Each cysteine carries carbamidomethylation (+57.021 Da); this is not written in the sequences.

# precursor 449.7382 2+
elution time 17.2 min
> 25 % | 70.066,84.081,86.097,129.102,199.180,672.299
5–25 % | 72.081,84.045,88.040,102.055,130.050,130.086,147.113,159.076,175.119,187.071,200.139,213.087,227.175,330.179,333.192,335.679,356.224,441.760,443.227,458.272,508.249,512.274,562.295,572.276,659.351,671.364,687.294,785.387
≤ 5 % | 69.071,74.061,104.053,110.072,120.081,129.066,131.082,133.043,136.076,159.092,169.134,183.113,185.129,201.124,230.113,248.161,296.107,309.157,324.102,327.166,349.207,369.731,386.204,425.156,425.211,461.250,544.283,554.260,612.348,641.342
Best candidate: IICYTTK
Confidence: 99%
Chemical formula: C40H67N9O12S
Mass error: -1.3 ppm
Matched intensity: 46%
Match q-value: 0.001
Interpreted peaks: {"imm. T": 74.06, "imm. K-NH3": 84.08, "imm. L/I": 86.10, "y1-H2O": 129.10, "y1-NH3": 130.09, "imm. C(cam)": 133.04, "imm. Y": 136.08, "y1": 147.11, "a2": 199.18, "b2": 227.18, "y2": 248.16, "y3": 349.21, "y4": 512.27, "y5": 672.30, "y6": 785.39}

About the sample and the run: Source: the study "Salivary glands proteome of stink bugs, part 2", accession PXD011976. The biological source of the sample is Nezara viridula. Recorded for this sample: material: salivary glands; sex and stage: mature female; extract: soluble protein extract, trypsin digest. The proteins were cleaved with trypsin. Analysis was carried out on Q Exactive Plus.